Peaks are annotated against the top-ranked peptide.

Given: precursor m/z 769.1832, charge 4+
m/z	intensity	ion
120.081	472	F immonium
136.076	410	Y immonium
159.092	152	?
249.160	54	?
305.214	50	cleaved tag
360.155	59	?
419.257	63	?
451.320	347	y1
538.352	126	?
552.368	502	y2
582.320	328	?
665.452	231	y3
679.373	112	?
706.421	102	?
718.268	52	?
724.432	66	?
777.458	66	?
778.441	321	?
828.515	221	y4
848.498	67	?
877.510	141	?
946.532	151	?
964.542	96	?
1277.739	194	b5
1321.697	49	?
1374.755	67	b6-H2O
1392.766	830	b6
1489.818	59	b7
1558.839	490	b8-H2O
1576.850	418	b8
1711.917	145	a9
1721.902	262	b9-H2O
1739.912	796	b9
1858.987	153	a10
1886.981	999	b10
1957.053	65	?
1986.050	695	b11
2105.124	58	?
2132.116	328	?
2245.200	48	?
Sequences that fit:
  [+304.2071]-FYTEK[+304.2071]DPSYFVFLYLTK[+304.2071] - confident, 99%
Elemental formula: C132[13C]21H224N22[15N]6O37; Precursor mass error: +0.1 ppm; Backbone bonds with an ion: 11 of 16; Source protein: Prolyl endopeptidase-like (Prepl, Q5HZA6); Measured neutral mass: 3072.704 Da

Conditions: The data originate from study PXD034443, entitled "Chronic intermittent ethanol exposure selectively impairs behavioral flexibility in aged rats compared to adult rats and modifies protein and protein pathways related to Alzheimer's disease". The sample analysed here came from Rattus norvegicus. The enzyme used for digestion was trypsin. Measurements were performed with Q Exactive HF as the instrument.